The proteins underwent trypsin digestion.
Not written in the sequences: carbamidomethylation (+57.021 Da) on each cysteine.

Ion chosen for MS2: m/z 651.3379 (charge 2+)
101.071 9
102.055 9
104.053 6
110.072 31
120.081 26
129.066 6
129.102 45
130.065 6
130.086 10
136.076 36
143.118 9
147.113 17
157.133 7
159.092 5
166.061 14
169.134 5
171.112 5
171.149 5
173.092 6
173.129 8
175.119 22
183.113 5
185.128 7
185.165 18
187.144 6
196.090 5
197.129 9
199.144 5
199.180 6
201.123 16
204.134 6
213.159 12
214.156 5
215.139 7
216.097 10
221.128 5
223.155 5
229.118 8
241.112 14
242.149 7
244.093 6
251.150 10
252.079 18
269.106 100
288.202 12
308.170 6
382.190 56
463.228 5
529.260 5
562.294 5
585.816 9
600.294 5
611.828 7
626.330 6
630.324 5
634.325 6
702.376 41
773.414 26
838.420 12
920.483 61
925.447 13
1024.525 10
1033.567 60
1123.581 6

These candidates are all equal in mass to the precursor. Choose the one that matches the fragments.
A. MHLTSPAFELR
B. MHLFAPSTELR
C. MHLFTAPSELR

Answer: B (MHLFAPSTELR). Matched fragment ions of the b and y series: 7 for A, 11 for B and 9 for C.

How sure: very high
Assignments:
* 102.055 = immonium E
* 104.053 = immonium M
* 110.072 = immonium H
* 120.081 = immonium F
* 175.119 = y1
* 223.155 = HL-CO internal
* 241.112 = a2
* 251.150 = HL internal
* 269.106 = b2
* 288.202 = y2
* 382.190 = b3
* 529.260 = b4
* 585.816 = y10++
* 600.294 = b5
* 702.376 = y6
* 773.414 = y7
* 920.483 = y8
* 1033.567 = y9